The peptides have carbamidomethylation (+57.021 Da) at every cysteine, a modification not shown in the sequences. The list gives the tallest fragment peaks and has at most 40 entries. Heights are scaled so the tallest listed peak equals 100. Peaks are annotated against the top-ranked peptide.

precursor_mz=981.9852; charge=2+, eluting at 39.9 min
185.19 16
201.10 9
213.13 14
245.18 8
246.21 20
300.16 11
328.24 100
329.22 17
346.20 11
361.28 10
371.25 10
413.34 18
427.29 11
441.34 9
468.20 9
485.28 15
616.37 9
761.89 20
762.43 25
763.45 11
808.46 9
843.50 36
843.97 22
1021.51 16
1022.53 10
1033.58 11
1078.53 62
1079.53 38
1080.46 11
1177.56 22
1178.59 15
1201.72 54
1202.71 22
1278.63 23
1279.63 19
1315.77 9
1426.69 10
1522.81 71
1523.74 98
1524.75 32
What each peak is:
| m/z | ion |
|---|---|
| 246.21 | y2 +AR |
| 361.28 | y3 +D |
| 808.46 | y7 |
| 1021.51 | y10 +GGV |
| 1078.53 | y11 +G |
| 1177.56 | y12 +V |
| 1278.63 | y13 +T |
| 1522.81 | y15 +PF |
| 761.89 | y15(2+) |
| 213.13 | b2 +VI |
| 328.24 | b3 +D |
| 441.34 | b4 +I |
| 185.19 | a2 |
| 300.16 | a3 |
| 413.34 | a4 |
| 1022.53 | y10 13C |
| 1079.53 | y11 13C |
| 1178.59 | y12 13C |
| 1279.63 | y13 13C |
Peptide call: VIDIPFTVGGGVNSMDDAR, probability 99%
Modified residues: none | Formula: C84H135N23O29S | Monoisotopic mass: 1961.9517 Da | Precursor mass error: +2.1 ppm | Cleavages seen: 10 of 18 | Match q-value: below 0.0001 | Protein match: Imidazole glycerol phosphate synthase subunit HisF (hisF, A9A5X0) | Organism: Nitrosopumilus maritimus

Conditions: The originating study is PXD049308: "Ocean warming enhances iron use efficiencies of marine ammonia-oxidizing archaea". Organism of origin: Nitrosopumilus maritimus SCM1. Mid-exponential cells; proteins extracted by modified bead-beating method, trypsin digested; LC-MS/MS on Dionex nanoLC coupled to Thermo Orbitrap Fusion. Experimental condition: strain: SCM1; material: whole cells; medium: trace metal clean medium with 1 mM ammonia. The proteins had been digested by trypsin. Run on Orbitrap Fusion. Expect fragment mass errors of up to 0.5 m/z.